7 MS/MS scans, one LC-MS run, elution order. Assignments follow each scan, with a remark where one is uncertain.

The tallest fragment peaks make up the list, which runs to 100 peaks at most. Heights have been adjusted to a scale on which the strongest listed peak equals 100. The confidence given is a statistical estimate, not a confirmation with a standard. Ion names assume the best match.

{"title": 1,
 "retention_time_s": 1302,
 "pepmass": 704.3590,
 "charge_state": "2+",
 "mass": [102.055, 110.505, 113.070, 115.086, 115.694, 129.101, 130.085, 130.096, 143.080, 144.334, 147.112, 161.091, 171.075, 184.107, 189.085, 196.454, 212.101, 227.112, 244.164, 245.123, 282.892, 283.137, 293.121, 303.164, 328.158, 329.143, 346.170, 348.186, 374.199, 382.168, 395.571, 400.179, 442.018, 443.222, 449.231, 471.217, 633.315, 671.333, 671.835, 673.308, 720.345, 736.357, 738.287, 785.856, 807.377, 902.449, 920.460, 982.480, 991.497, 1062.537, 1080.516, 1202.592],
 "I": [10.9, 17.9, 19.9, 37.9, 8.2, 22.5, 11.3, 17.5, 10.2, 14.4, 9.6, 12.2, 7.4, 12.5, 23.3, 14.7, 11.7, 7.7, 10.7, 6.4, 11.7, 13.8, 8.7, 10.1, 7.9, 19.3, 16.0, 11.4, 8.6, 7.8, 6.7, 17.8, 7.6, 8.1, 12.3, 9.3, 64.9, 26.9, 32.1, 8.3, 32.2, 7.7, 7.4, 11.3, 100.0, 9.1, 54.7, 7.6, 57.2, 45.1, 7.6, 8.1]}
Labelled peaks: 147.112 (y1) | 348.186 (y4) | 449.231 (y5) | 633.315 (y7) | 720.345 (y8) | 807.377 (y9) | 920.460 (y10) | 991.497 (y11) | 1062.537 (y12) | 189.085 (b2) | 129.101 (y1-H2O) | 130.085 (y1-NH3) | 902.449 (y10-H2O) | 171.075 (b2-H2O) | 328.158 (b3-NH3) | 161.091 (a2) | 115.086 (internal-AA-CO) | 143.080 (internal-AA) | 400.179 (internal-PSTGG)
Assignment: TSRAALSSPSTGGSK isolated at M+1, 90%
Chemical formula: C56H99N19O23
Measured neutral mass: 1406.703 Da (M+1 peak)
Order not shown by the fragments: T1-S2, P9-S10, G12-S14

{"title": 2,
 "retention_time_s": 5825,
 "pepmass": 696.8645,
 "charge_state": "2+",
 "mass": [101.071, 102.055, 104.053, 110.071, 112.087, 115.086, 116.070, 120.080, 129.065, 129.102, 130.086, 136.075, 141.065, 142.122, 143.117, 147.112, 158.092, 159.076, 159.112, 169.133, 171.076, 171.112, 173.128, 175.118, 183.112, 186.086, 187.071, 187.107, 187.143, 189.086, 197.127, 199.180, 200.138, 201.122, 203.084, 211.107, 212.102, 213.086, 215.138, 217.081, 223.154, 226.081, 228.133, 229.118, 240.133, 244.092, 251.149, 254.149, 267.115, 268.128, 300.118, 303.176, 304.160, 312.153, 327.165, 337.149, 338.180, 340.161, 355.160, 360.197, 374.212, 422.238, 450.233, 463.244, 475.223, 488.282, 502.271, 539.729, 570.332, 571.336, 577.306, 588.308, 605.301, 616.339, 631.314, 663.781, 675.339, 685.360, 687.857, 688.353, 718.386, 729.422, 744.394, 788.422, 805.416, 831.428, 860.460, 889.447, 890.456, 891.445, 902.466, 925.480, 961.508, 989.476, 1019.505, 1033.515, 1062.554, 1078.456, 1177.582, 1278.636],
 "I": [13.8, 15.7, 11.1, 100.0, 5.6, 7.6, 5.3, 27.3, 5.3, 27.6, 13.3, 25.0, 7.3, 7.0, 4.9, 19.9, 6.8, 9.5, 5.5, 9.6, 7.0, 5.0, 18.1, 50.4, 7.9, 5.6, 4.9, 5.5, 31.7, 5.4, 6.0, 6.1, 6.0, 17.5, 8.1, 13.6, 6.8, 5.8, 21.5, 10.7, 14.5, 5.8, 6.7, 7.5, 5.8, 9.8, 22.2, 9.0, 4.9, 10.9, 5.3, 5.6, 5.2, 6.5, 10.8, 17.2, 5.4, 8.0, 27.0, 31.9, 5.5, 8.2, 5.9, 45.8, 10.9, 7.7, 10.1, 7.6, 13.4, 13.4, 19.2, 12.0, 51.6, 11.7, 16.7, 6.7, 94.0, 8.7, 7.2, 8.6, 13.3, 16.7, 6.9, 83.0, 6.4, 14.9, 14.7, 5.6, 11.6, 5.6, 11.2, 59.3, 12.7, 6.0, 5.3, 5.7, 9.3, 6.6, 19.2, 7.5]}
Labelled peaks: 175.118 (y1) | 360.197 (y3) | 475.223 (y4) | 588.308 (y5) | 675.339 (y6) | 788.422 (y7) | 925.480 (y8) | 463.244 (y8^2+) | 211.107 (b2) | 268.128 (b3) | 355.160 (b4) | 605.301 (b6) | 718.386 (b7) | 805.416 (b8) | 158.092 (y1-NH3) | 631.314 (y12-H2O^2+) | 337.149 (b4-H2O) | 450.233 (b5-H2O) | 183.112 (a2) | 240.133 (a3) | 327.165 (a4) | 577.306 (a6) | 687.857 (prec-H2O^2+) | 688.353 (prec-NH3^2+) | 173.128 (internal-SI-CO) | 186.086 (internal-NA) | 201.122 (internal-SI) | 223.154 (internal-IH-CO) | 229.118 (internal-ID) | 251.149 (internal-IH) | 338.180 (internal-SIH) | 110.071 (Imm-H) | 112.087 (Imm-R-NH3)
Assignment: LN(-17.03)GSIHLSIDNAR, 70%
Measured neutral mass: 1391.714 Da

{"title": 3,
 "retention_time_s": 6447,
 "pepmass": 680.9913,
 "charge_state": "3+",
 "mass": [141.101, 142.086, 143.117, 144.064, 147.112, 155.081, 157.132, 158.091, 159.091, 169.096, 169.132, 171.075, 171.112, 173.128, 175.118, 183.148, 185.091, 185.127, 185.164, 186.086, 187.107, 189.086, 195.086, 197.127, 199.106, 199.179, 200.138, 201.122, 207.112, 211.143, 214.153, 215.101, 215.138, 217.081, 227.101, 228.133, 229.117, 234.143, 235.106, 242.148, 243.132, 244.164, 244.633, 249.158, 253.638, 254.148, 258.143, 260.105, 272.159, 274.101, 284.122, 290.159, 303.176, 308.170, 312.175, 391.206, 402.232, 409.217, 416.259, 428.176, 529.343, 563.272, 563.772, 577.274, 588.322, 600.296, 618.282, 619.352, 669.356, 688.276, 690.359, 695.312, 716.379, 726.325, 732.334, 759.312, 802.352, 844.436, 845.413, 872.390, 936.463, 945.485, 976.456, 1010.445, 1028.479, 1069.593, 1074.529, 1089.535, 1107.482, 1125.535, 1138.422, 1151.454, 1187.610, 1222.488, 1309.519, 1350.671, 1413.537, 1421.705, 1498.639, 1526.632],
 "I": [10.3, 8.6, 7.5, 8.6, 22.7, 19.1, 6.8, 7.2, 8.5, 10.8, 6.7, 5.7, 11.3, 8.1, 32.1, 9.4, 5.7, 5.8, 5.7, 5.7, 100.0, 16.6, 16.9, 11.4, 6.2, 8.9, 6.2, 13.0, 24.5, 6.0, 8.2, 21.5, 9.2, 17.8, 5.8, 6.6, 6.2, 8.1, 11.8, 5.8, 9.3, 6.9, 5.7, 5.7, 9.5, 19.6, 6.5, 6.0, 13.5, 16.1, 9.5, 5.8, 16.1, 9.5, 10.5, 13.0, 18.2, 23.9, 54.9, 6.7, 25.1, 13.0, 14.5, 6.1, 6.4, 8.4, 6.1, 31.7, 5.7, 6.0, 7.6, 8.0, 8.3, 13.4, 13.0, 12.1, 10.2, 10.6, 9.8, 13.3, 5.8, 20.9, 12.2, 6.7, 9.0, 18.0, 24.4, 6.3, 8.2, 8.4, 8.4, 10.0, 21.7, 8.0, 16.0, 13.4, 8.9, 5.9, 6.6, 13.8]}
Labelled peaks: 175.118 (y1) | 312.175 (y2) | 588.322 (y4) | 716.379 (y5) | 844.436 (y6) | 945.485 (y7) | 1074.529 (y8) | 1187.610 (y9) | 1350.671 (y10) | 1421.705 (y11) | 215.101 (b2) | 158.091 (y1-NH3) | 284.122 (b3-H2O) | 187.107 (a2) | 260.105 (internal-GMA) | 274.101 (internal-SEG)
Assignment: DVSEGMAYLETQQYIHR isolated at M+1, 99%
Chemical formula: C88H134N24O30S
Measured neutral mass: 2039.952 Da (M+1 peak)
Order not shown by the fragments: D1-V2, S3-M6, Y14-I15

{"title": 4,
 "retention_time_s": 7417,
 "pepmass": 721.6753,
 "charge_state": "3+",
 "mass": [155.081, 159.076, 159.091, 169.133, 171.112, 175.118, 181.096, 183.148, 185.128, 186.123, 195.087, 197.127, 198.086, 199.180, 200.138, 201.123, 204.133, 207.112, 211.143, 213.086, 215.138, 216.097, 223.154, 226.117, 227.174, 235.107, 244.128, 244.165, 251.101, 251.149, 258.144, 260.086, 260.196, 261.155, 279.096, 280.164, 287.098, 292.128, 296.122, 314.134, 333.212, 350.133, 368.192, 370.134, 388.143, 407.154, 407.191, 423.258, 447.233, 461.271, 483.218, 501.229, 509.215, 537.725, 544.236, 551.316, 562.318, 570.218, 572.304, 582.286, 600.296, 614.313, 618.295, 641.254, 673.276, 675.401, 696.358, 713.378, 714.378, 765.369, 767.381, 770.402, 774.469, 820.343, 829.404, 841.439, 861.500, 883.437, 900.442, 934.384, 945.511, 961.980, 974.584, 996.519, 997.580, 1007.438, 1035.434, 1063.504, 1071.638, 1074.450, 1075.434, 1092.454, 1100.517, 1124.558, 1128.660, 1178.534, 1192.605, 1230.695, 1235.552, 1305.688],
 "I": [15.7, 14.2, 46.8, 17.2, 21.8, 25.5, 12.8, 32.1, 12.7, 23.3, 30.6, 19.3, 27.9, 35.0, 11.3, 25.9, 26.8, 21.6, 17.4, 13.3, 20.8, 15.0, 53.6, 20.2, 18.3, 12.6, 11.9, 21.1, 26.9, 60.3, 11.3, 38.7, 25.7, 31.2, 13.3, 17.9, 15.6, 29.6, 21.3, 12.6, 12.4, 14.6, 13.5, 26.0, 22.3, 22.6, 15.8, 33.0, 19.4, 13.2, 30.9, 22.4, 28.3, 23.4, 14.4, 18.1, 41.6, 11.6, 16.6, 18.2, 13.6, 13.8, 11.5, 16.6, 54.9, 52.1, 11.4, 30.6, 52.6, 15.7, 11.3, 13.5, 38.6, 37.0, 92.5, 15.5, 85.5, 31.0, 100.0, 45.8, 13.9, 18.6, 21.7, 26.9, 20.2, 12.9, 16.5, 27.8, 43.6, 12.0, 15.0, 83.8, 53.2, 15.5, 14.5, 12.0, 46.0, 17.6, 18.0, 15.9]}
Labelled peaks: 260.196 (y2) | 423.258 (y3) | 551.316 (y4) | 714.378 (y5) | 829.404 (y6) | 900.442 (y7) | 1063.504 (y8) | 1178.534 (y9) | 1235.552 (y10) | 600.296 (b6) | 713.378 (b7) | 770.402 (b8) | 841.439 (b9) | 1100.517 (b12) | 582.286 (b6-H2O) | 696.358 (b7-NH3) | 244.128 (a3) | 572.304 (a6) | 198.086 (internal-GAS-H2O) | 216.097 (internal-GAS) | 260.086 (internal-SGD) | 287.098 (internal-N(+0.98)GN) | 350.133 (internal-DYA) | 388.143 (internal-N(+0.98)GNT) | 407.154 (internal-DYQ) | 570.218 (internal-DYQY)
Assignment: VN(+0.98)GNTILGASGDYADYQYLK, 85% / VNGN(+0.98)TILGASGDYADYQYLK, 10%
Same sequence; the site is what is uncertain.
Chemical formula: C96H143N23O34
Error: -5.9 ppm
Measured neutral mass: 2162.004 Da
Order not shown by the fragments: V1-I6, L19-K20

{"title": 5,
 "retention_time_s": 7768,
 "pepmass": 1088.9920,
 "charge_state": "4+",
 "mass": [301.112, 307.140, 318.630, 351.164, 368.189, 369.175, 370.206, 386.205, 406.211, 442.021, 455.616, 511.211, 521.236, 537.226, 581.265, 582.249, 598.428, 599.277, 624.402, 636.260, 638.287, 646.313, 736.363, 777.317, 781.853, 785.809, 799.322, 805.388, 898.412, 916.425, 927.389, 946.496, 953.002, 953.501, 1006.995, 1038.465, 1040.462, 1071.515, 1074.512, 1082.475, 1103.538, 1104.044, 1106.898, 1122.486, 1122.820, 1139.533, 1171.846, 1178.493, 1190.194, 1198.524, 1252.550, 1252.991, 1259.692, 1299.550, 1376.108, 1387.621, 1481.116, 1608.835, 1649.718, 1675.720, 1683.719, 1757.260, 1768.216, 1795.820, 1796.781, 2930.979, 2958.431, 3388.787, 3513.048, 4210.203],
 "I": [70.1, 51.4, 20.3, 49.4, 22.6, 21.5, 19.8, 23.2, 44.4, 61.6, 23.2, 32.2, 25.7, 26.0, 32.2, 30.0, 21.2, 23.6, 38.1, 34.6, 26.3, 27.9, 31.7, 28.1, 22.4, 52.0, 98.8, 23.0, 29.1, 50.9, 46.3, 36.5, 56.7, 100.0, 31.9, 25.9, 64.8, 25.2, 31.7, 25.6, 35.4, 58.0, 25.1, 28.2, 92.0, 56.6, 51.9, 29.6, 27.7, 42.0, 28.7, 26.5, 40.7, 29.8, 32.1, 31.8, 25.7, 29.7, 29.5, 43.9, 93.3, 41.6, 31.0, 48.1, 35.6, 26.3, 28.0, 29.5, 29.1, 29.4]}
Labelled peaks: 307.140 (y2) | 406.211 (y3) | 521.236 (y4) | 636.260 (y5) | 318.630 (y5^2+) | 799.322 (y6) | 927.389 (y7) | 1040.462 (y8) | 1139.533 (y9) | 1795.820 (y16) | 898.412 (y16^2+) | 1376.108 (y24^2+) | 1683.719 (y30^2+) | 1122.820 (y30^3+) | 1757.260 (y31^2+) | 1171.846 (y31^3+) | 301.112 (b3) | 599.277 (b6) | 1038.465 (b30^3+) | 511.211 (b5-NH3) | 581.265 (b6-H2O) | 582.249 (b6-NH3) | 638.287 (b7-H2O)
Assignment: ENGLNAGLAFPTGC(+57.02)SLN(+0.98)HC(+57.02)AAHYTPNAGDTTVLQYDDVC(+57.02)K, 60% / ENGLNAGLAFPTGC(+57.02)SLNHC(+57.02)AAHYTPNAGDTTVLQYDDVC(+57.02)K isolated at M+1, 15% / ENGLNAGLAFPTGC(+57.02)SLNHC(+57.02)AAHYTPN(+0.98)AGDTTVLQYDDVC(+57.02)K, 5%
Measured neutral mass: 4351.939 Da

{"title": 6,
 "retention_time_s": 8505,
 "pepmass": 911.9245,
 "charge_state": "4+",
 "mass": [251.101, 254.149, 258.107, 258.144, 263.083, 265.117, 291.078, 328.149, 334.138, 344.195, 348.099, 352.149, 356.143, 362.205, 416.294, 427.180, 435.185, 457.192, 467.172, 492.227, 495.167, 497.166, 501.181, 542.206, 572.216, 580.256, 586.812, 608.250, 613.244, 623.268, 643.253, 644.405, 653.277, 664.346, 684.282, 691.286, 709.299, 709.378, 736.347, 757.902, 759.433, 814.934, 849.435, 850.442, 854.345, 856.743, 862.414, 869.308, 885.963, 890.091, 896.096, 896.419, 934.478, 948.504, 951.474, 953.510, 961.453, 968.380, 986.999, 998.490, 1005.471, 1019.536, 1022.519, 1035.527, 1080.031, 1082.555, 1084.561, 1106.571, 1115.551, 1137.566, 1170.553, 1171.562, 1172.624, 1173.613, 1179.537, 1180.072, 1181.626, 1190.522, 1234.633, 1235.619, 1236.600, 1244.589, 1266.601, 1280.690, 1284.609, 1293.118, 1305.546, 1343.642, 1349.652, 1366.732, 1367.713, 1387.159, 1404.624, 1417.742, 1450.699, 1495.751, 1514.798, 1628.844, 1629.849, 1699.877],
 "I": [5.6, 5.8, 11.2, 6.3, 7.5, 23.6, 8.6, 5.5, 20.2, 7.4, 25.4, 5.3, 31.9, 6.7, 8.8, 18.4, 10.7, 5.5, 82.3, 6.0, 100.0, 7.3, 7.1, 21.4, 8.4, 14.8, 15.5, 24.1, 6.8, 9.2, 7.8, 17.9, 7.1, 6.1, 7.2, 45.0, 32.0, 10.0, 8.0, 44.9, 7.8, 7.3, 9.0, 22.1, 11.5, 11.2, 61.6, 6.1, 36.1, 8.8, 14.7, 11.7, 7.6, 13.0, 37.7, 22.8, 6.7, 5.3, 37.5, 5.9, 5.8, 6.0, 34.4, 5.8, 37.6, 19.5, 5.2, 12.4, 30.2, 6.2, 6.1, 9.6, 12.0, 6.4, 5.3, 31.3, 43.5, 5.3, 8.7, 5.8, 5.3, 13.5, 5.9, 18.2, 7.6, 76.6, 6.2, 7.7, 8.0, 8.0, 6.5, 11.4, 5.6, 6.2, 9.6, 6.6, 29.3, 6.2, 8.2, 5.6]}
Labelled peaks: 416.294 (y3) | 644.405 (y5) | 759.433 (y6) | 953.510 (y8) | 1082.555 (y9) | 1181.626 (y10) | 1280.690 (y11) | 1417.742 (y12) | 709.378 (y12^2+) | 1514.798 (y13) | 757.902 (y13^2+) | 1628.844 (y14) | 1699.877 (y15) | 850.442 (y15^2+) | 885.963 (y16^2+) | 951.474 (y17^2+) | 986.999 (y18^2+) | 1022.519 (y19^2+) | 1080.031 (y20^2+) | 1115.551 (y21^2+) | 1180.072 (y22^2+) | 1244.589 (y23^2+) | 1293.118 (y24^2+) | 862.414 (y24^3+) | 1343.642 (y25^2+) | 896.096 (y25^3+) | 1387.159 (y26^2+) | 291.078 (b2) | 348.099 (b3) | 495.167 (b4) | 608.250 (b5) | 709.299 (b6) | 1171.562 (y22-NH3^2+) | 1284.609 (y24-NH3^2+) | 691.286 (b6-H2O) | 854.345 (b7-H2O) | 263.083 (a2) | 467.172 (a4) | 580.256 (a5) | 251.101 (internal-YS) | 258.107 (internal-ADA) | 265.117 (internal-TY) | 328.149 (internal-TPE) | 334.138 (internal-TYS-H2O) | 344.195 (internal-FIT-H2O) | 352.149 (internal-TYS) | 356.143 (internal-PEE) | 362.205 (internal-FIT) | 427.180 (internal-PEEA) | 457.192 (internal-TPEE) | 542.206 (internal-PEEAD) | 613.244 (internal-PEEADA) | 1629.849 (y14 M+1)
Assignment: C(+39.99)FGFITYSTPEEADAAMAANPHVVEGHDVELKR, 75%
Measured neutral mass: 3643.669 Da

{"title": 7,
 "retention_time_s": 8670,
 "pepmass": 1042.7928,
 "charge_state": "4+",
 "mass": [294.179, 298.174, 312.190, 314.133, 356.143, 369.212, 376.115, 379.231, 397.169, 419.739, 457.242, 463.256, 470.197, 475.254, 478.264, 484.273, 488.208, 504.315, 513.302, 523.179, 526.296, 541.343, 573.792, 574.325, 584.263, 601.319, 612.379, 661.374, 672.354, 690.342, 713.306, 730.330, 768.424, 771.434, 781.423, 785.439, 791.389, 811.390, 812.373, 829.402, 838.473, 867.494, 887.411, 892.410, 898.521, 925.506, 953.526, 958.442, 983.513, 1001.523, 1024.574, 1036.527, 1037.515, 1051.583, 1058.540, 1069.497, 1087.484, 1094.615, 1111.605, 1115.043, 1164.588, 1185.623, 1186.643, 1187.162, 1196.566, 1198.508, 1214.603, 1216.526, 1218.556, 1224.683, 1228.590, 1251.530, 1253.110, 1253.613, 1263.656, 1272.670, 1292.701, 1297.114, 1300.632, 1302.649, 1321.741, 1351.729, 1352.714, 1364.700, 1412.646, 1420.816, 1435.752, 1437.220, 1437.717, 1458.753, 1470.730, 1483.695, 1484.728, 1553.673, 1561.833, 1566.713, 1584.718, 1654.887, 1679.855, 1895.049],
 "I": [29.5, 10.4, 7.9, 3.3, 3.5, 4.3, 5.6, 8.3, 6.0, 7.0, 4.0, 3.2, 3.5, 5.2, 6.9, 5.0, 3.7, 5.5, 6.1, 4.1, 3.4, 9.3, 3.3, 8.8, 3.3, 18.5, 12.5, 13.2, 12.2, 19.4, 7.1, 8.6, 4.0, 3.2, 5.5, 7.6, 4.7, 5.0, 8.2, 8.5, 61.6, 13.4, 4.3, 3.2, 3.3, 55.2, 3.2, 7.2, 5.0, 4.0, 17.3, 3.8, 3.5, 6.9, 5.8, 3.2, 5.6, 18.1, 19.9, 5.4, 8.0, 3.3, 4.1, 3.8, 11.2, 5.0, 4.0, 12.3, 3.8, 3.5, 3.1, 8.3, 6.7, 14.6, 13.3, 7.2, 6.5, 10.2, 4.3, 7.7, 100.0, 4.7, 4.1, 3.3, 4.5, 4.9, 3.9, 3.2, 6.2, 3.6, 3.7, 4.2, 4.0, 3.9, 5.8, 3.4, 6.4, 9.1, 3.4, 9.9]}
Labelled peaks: no assignments
Assignment: unassigned
Measured neutral mass: 4167.142 Da

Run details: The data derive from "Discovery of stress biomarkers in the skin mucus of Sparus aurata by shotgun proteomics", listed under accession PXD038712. Taxonomy: Sparus aurata. Proteolytic enzyme: trypsin. Note that the instrument was Q Exactive.